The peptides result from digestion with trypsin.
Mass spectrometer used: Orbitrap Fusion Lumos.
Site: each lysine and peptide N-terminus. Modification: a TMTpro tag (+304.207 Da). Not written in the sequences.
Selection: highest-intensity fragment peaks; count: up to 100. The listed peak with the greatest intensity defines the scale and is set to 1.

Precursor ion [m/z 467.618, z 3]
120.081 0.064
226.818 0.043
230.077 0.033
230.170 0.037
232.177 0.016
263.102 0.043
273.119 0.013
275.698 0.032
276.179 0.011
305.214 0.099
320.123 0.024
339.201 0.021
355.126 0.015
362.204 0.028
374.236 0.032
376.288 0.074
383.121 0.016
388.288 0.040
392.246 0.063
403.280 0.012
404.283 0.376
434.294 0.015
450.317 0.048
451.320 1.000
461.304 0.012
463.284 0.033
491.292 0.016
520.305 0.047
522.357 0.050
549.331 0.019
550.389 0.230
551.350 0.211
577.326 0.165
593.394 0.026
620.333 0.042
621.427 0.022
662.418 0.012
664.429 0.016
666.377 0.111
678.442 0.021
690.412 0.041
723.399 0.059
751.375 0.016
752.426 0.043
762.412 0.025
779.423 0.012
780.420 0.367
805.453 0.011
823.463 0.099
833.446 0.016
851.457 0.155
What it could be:
  VFN(+0.98)GGAVK (firm)
Modifications: deamidation on N3; Molecular formula: C52[13C]14H107N11[15N]4O17; Matched intensity: 77%; Backbone bonds with an ion: 7 of 7; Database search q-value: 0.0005; Observed mass: 1399.832 Da
Peak assignments: imm. F (120.081); int(N(+0.98)GG) (230.077); int(FN(+0.98)) (263.102); y2 2+ (275.698); whole tag (305.214); int(FN(+0.98)G) (320.123); a1 (376.288); b1 (404.283); y1-NH3 (434.294); y1 (451.320); y2 (550.389); b2 (551.350); y3 (621.427); b3 (666.377); y4 (678.442); b4 (723.399); a5 (752.426); b5-H2O (762.412); b5 (780.420); a6 (823.463); b6-H2O (833.446); b6 (851.457)